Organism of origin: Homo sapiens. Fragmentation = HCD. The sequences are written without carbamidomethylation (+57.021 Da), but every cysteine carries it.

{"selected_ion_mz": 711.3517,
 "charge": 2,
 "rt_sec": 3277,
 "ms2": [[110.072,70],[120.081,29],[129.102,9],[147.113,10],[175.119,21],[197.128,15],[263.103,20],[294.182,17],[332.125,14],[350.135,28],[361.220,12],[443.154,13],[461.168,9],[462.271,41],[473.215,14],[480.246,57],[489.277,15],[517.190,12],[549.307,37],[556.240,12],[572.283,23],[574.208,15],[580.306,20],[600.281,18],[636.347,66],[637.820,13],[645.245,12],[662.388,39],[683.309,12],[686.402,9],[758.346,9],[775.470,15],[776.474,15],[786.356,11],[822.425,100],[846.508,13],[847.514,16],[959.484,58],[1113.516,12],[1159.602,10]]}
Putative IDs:
#1 FDSLHWFQSVR, probability 0.99
Elemental formula: C67H92N18O17; Precursor mass error: +0.0 ppm; Bond coverage: 9 of 10; Protein match: WASH complex subunit 4 (WASHC4, Q2M389)
Ions assigned:
110.072 Imm-H
120.081 Imm-F
175.119 y1
263.103 b2
332.125 b3-H2O
350.135 b3
361.220 y3
480.246 y7++
489.277 y4
572.283 a5
580.306 y9++
600.281 b5
636.347 y5
637.820 y10++
786.356 b6
822.425 y6
959.484 y7
1159.602 y9